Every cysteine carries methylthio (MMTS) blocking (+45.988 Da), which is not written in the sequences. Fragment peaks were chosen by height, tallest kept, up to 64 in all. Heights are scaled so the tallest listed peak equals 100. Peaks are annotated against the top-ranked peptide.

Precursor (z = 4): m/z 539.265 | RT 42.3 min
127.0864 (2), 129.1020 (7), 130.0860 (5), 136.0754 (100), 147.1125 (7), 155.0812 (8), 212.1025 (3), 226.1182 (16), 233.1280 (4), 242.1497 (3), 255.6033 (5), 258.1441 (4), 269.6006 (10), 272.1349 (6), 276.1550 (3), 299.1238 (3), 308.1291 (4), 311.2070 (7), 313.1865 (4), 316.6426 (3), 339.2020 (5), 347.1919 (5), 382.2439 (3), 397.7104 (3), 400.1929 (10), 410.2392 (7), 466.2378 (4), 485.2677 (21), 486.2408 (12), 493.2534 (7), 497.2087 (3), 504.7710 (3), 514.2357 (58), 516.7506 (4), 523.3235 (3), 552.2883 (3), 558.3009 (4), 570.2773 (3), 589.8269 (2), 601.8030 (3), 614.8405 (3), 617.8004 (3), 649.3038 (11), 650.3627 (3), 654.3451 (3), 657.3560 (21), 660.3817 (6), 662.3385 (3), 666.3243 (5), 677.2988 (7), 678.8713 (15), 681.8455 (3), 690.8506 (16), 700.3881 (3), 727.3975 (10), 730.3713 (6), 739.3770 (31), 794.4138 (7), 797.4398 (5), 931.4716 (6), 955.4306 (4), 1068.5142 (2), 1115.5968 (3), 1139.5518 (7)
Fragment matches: none made
Peptide: unassigned
Observed mass: 2153.031 Da

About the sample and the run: The sample under study is from Marchantia polymorpha. The digesting enzyme was trypsin. Instrument = Orbitrap Exploris 480; fragmentation = HCD.